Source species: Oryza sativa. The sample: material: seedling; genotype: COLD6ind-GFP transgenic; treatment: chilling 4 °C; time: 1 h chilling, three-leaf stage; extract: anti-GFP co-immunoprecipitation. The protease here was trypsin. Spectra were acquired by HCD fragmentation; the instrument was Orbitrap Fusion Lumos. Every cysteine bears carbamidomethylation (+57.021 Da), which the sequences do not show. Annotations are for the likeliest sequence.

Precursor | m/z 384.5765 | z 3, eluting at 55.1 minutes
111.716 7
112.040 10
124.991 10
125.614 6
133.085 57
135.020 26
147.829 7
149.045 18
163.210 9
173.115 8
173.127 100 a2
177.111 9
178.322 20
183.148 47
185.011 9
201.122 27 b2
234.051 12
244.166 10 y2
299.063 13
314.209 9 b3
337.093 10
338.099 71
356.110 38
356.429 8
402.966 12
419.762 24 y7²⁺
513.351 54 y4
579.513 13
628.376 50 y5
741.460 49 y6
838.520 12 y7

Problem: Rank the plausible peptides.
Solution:
#1 SLLPLDLRPK | very strong